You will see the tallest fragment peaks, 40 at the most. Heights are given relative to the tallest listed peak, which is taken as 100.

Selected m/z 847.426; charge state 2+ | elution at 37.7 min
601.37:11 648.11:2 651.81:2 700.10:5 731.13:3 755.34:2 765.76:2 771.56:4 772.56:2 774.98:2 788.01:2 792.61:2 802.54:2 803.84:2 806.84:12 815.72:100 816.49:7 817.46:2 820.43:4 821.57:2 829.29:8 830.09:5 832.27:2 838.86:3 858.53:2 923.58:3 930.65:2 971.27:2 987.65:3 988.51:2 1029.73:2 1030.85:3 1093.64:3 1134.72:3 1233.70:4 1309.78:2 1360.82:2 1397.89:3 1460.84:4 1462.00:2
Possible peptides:
1) IRDTDVASEM[Oxidation]VNLSK [0.99]
Mods: oxidation on M10 | Share of listed intensity explained: 19% | Cleavages seen: 7 of 14 | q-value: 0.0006 | Neutral mass: 1692.837 Da | Order not shown by the fragments: I1-D5, V6-A7, N12-L13, S14-K15
Annotated peaks:
601.37 b5+
771.56 b7+
772.56 b7+ iso1
858.53 b8+
923.58 y8+
987.65 b9+
988.51 b9+ iso1
1093.64 y10+
1134.72 b10+
1233.70 b11+
1460.84 b13+
1462.00 b13+ iso1

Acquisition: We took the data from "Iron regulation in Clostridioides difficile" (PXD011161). The sample was sourced from Clostridioides difficile 050-P50-2011. Conditions of this sample: material: cells (cytoplasmic proteome); genotype: wild type; treatment: low iron; dose: 0.2 µM iron; time: exponential growth phase; medium: Clostridium difficile minimal medium (CDMM). Digestion: trypsin. The spectra come from LTQ Orbitrap Elite, and fragmentation was by CID. Fragment tolerance: 0.5 m/z.